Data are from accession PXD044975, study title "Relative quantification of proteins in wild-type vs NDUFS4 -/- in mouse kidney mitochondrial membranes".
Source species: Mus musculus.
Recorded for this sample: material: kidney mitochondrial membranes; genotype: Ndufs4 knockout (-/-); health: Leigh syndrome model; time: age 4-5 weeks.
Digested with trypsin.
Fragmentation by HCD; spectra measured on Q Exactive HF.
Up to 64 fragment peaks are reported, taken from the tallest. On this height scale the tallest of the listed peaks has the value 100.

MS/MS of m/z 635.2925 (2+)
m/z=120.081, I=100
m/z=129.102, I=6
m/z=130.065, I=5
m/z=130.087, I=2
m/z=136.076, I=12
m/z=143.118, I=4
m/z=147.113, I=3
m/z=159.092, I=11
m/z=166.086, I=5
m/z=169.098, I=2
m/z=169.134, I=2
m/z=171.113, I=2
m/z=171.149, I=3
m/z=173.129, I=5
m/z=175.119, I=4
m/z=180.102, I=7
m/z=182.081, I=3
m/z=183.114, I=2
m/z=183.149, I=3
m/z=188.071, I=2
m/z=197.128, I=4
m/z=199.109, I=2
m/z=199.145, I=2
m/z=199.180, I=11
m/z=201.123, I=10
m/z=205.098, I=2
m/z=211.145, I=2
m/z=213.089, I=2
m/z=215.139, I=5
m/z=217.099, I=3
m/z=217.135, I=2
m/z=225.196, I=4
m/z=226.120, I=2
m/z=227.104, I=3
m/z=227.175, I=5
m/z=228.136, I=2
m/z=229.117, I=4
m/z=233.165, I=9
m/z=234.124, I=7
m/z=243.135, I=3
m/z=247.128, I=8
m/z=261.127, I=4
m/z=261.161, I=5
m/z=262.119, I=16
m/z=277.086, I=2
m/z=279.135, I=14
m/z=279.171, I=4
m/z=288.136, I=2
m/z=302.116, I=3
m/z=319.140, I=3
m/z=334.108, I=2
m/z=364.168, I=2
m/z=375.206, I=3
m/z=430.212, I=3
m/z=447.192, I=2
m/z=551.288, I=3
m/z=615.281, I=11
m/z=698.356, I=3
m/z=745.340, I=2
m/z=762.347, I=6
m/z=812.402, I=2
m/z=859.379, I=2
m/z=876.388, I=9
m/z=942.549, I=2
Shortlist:
  IM[+15.9949]EGPAFNFLD | possible
Neutral mass: 1268.570 Da
Matched peaks:
m/z=120.081, I=100 "immonium F"
m/z=129.102, I=6 "unassigned"
m/z=130.065, I=5 "unassigned"
m/z=130.087, I=2 "unassigned"
m/z=136.076, I=12 "unassigned"
m/z=143.118, I=4 "unassigned"
m/z=147.113, I=3 "unassigned"
m/z=159.092, I=11 "unassigned"
m/z=166.086, I=5 "unassigned"
m/z=169.098, I=2 "unassigned"
m/z=169.134, I=2 "unassigned"
m/z=171.113, I=2 "unassigned"
m/z=171.149, I=3 "unassigned"
m/z=173.129, I=5 "unassigned"
m/z=175.119, I=4 "unassigned"
m/z=180.102, I=7 "unassigned"
m/z=182.081, I=3 "unassigned"
m/z=183.114, I=2 "unassigned"
m/z=183.149, I=3 "unassigned"
m/z=188.071, I=2 "unassigned"
m/z=197.128, I=4 "b2-CH4SO"
m/z=199.109, I=2 "unassigned"
m/z=199.145, I=2 "unassigned"
m/z=199.180, I=11 "unassigned"
m/z=201.123, I=10 "unassigned"
m/z=205.098, I=2 "unassigned"
m/z=211.145, I=2 "unassigned"
m/z=213.089, I=2 "unassigned"
m/z=215.139, I=5 "unassigned"
m/z=217.099, I=3 "unassigned"
m/z=217.135, I=2 "unassigned"
m/z=225.196, I=4 "unassigned"
m/z=226.120, I=2 "int(GPA)"
m/z=227.104, I=3 "unassigned"
m/z=227.175, I=5 "unassigned"
m/z=228.136, I=2 "unassigned"
m/z=229.117, I=4 "y2-H2O"
m/z=233.165, I=9 "unassigned"
m/z=234.124, I=7 "unassigned"
m/z=243.135, I=3 "unassigned"
m/z=247.128, I=8 "y2"
m/z=261.127, I=4 "b2"
m/z=261.161, I=5 "unassigned"
m/z=262.119, I=16 "unassigned"
m/z=277.086, I=2 "unassigned"
m/z=279.135, I=14 "unassigned"
m/z=279.171, I=4 "unassigned"
m/z=288.136, I=2 "unassigned"
m/z=302.116, I=3 "unassigned"
m/z=319.140, I=3 "unassigned"
m/z=334.108, I=2 "int(M[+15.9949]EG)"
m/z=364.168, I=2 "unassigned"
m/z=375.206, I=3 "unassigned"
m/z=430.212, I=3 "int(PAFN)"
m/z=447.192, I=2 "b4"
m/z=551.288, I=3 "unassigned"
m/z=615.281, I=11 "b6"
m/z=698.356, I=3 "unassigned"
m/z=745.340, I=2 "unassigned"
m/z=762.347, I=6 "b7"
m/z=812.402, I=2 "unassigned"
m/z=859.379, I=2 "unassigned"
m/z=876.388, I=9 "b8"
m/z=942.549, I=2 "unassigned"